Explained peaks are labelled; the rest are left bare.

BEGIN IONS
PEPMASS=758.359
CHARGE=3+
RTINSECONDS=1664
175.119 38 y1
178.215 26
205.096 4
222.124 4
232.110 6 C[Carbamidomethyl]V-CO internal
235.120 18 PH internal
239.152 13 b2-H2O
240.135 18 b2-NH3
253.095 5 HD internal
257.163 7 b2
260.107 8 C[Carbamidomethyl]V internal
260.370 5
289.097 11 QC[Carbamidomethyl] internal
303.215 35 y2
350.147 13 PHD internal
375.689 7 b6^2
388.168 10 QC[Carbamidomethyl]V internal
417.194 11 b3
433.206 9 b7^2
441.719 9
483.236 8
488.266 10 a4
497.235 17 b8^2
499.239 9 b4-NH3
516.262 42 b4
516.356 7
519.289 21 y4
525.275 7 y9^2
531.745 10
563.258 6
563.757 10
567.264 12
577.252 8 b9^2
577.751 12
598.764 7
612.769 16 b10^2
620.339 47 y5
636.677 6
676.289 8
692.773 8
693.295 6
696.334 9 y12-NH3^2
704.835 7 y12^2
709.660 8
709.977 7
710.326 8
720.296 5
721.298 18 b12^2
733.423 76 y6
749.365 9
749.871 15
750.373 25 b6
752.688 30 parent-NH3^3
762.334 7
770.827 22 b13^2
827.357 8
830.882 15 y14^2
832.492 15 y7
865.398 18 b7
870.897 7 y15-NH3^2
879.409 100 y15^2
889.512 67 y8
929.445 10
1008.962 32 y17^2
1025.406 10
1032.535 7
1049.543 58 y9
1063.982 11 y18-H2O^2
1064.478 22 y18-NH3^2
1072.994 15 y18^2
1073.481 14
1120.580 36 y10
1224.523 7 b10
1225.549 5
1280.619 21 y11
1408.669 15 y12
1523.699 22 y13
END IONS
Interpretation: KQC[Carbamidomethyl]VPHDQC[Carbamidomethyl]AC[Carbamidomethyl]GVLTSEKR (prob. 99%)
Modified residues: carbamidomethylation on C3, carbamidomethylation on C9 and carbamidomethylation on C11
Chemical formula: C91H153N31O31S3
Monoisotopic mass: 2272.0511 Da
Bonds covered: 17 of 18
Precursor neutral mass: 2272.055 Da

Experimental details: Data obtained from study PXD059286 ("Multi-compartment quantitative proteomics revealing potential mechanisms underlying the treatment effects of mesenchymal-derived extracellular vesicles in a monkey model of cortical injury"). Sampled organism(s): Macaca mulatta. Sample details: material: depleted plasma; health: cortical injury of primary motor cortex; time: 14 days after injury (before second infusion). Proteins were subjected to digestion with trypsin. Setup: Orbitrap Fusion Lumos, HCD.